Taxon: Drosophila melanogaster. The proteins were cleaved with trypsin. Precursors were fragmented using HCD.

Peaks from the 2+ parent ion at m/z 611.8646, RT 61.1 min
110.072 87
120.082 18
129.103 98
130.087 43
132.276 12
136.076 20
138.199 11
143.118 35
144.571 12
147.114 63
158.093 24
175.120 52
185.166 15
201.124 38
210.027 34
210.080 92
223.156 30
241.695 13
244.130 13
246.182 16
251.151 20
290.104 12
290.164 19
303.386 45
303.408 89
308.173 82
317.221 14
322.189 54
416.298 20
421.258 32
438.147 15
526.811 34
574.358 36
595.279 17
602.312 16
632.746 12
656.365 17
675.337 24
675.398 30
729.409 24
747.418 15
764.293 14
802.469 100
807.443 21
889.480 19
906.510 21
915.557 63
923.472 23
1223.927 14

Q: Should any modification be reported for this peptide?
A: No modifications to list.

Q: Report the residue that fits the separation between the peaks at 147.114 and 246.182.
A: Between the peaks lies a gap of 99.068, matching valine (V), for which the residue mass is 99.068.

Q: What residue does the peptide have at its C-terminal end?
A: The residue is lysine (K).

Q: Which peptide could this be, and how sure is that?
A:
- AVHILDKEAVK (prob. 99%)

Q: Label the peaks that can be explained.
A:
ion	m/z
imm. H	110.072
y1-18	129.103
y1-17	130.087
a2	143.118
y1	147.114
internal-HI-28	223.156
internal-DK	244.130
y2	246.182
internal-HI	251.151
b3-18	290.164
b3	308.173
y3	317.221
b4	421.258
y9^2+	526.811
y5	574.358
y7	802.469
b8-17	889.480
b8	906.510
y8	915.557

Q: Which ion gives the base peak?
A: The ion y7 accounts for m/z 802.469: the last 7 residues (LDKEAVK), charge 1+.